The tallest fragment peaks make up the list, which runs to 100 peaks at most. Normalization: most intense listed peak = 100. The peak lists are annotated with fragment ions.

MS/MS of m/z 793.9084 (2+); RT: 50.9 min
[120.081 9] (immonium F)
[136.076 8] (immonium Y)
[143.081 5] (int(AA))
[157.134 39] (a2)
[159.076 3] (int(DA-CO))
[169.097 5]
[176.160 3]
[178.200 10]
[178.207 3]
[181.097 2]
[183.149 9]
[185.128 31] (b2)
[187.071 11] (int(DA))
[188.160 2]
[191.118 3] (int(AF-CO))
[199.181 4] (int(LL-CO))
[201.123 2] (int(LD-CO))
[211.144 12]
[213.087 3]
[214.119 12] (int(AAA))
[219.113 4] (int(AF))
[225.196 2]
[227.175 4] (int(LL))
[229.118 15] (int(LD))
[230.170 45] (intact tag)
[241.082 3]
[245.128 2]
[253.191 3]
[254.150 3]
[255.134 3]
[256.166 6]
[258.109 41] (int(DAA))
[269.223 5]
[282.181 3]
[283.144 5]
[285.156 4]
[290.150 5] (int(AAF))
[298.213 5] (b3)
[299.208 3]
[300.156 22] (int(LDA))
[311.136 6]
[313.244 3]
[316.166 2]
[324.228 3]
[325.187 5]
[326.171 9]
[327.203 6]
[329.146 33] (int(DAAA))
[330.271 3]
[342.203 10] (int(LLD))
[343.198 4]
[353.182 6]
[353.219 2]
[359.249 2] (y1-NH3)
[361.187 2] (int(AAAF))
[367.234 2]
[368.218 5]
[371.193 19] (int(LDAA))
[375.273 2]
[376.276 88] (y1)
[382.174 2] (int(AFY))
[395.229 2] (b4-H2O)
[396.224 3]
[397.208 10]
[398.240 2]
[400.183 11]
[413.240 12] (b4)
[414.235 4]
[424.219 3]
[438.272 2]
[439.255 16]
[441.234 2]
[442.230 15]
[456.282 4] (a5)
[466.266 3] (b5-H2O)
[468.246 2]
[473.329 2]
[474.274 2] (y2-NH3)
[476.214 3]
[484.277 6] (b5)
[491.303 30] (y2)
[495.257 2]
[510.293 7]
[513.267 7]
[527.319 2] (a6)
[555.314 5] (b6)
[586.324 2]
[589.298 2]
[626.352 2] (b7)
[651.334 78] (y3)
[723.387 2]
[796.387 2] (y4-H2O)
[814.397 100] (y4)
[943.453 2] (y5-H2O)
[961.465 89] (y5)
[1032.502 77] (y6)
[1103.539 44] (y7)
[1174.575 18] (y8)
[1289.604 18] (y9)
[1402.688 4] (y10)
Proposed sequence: ALLDAAAFYC[+57.0215]DK[+229.1629] [99%]
Mods: carbamidomethylation on C10 and a TMT 6/10/11-plex tag on K12
Theoretical neutral mass: 1585.8013 Da
Mass error: +0.6 ppm
Protein's organism: Mus musculus
Residues whose order the peaks leave open: A1-L2

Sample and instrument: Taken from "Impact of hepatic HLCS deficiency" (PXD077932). The analysed material came from Mus musculus. Experimental condition: run type: fraction series; material: liver; genotype: Hlcs floxed; time: 24 h fasted; tmt mix: eGFP-injected control and iCre-injected Hlcs liver knockout; fraction: 1. Proteolysis: trypsin. Spectra from Orbitrap Fusion Lumos, fragmentation method HCD.